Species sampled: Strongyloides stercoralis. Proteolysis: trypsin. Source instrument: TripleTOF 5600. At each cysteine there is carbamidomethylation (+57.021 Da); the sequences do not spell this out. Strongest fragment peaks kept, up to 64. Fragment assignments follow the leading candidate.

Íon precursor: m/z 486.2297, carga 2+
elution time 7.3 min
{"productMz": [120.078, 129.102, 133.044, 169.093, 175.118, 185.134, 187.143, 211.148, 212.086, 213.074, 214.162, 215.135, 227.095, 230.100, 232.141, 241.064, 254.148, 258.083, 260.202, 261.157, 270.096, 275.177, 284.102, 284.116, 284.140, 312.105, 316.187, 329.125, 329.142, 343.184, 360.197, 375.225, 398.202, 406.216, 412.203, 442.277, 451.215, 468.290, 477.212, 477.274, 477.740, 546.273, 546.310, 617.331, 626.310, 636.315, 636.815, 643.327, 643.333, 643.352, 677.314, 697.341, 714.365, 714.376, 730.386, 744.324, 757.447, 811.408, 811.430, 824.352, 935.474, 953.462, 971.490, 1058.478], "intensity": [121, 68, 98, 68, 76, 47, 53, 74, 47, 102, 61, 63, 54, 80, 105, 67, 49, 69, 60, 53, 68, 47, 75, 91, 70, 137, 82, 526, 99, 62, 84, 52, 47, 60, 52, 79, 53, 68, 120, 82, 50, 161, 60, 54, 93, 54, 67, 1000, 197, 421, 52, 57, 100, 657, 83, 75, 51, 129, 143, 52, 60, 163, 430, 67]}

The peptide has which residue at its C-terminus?
The residue is arginine (R).

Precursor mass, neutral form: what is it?
Neutral mass = 2 × (m/z − 1.00728) = 970.445 Da.

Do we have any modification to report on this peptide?
None.

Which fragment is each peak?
[(175.118, "y(1) +R"), (232.141, "y(2) +G"), (360.197, "y(3) +Q"), (546.273, "y(4) +W"), (643.333, "y(5) +P"), (714.365, "y(6) +A"), (811.430, "y(7) +P"), (406.216, "y(7)²⁺"), (329.125, "b(3) +CPA"), (626.310, "y(5)-NH3"), (697.341, "y(6)-NH3"), (133.044, "a(1)"), (230.100, "a(2)")]

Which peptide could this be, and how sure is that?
{"CPAPWQGR": "confident"}

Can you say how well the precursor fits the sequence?
Expected m/z 486.2294; deviation +0.5 ppm.

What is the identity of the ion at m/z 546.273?
Peak m/z 546.273 -> y(4): the last 4 residues (WQGR), charge 1+.